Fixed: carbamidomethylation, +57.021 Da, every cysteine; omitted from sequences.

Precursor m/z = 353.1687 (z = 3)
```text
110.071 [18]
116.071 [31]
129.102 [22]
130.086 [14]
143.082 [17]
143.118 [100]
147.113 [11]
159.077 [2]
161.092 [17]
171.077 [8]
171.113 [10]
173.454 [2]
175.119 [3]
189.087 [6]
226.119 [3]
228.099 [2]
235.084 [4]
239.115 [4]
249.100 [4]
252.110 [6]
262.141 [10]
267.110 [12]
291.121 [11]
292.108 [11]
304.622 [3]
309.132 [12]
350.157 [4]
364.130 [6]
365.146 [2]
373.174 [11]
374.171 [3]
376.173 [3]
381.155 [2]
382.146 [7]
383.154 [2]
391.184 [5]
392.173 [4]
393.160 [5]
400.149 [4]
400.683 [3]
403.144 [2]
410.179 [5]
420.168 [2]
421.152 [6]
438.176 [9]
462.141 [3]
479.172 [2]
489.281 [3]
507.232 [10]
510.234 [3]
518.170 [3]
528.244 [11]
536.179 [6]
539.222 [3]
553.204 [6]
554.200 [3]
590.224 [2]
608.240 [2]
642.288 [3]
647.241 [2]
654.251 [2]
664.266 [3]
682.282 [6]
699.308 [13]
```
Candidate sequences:
#1 GLSTGNHEDK	0.99
PTMs: none; Formula: C42H68N14O18; Error: +0.6 ppm; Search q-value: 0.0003; Taxon: Fusobacterium nucleatum; Measured neutral mass: 1056.484 Da
Ions assigned:
ion	m/z
y1	147.113
y2	262.141
y3	391.184
y4	528.244
y5	642.288
y6	699.308
y6^2	350.157
y7^2	400.683
b2	171.113
y1-H2O	129.102
y1-NH3	130.086
y3-H2O	373.174
y4-H2O	510.234
y6-NH3	682.282
y7-NH3^2	392.173
a2	143.118
internal TG	159.077
internal ST-CO	161.092
internal ST-H2O	171.077
internal ST	189.087
internal HE-CO	239.115
internal HE-H2O	249.100
internal NH	252.110
internal HE	267.110
internal GNH	309.132
internal NHE	381.155
internal TGNH	410.179
internal GNHE	438.176
imm. H	110.071

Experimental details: The material is from Fusobacterium nucleatum subsp. nucleatum ATCC 23726. Recorded for this sample: strain: ATCC 23726. Enzyme: trypsin. Mass spectrometer: Orbitrap Fusion. Fragmentation method: HCD.